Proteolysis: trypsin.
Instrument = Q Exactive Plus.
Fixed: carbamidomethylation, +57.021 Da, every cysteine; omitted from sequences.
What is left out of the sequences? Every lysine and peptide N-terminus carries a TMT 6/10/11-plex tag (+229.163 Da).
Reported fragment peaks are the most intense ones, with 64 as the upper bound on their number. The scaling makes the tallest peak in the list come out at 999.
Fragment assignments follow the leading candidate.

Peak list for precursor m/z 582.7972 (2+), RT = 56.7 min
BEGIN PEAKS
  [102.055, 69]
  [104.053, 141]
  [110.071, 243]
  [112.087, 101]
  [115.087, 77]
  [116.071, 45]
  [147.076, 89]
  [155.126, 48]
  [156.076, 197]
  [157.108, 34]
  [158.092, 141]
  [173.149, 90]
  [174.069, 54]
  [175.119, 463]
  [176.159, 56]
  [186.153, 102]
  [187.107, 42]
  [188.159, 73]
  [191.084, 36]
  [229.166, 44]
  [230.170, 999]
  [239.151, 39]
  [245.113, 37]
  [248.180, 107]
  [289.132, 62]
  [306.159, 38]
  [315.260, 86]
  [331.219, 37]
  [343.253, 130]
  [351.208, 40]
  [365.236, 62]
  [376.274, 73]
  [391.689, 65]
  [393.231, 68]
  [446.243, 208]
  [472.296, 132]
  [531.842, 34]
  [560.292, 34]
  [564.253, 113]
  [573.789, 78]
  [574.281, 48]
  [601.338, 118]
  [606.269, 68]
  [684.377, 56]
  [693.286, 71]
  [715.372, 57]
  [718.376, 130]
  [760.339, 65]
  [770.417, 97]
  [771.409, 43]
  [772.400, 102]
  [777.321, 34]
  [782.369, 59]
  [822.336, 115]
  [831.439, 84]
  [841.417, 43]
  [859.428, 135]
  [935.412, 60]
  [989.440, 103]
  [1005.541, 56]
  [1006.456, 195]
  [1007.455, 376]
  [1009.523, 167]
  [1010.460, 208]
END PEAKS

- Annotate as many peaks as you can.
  {"imm E": 102.06, "imm M": 104.05, "imm R-NH3": 112.09, "y1-H2O": 157.11, "y1-NH3": 158.09, "y1": 175.12, "intact tag": 230.17, "y2-NH3": 289.13, "y2": 306.16, "a1": 315.26, "b1": 343.25, "b2": 472.30, "y5": 564.25, "precursor-H2O++": 573.79, "precursor-NH3++": 574.28, "b3": 601.34, "y6": 693.29, "b4": 715.37, "b5": 772.40, "y7": 822.34, "a6": 831.44, "b6-H2O": 841.42, "b6": 859.43}

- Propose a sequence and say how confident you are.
  IEENGSMR
Probability correct: 99%
Alternatives: n/a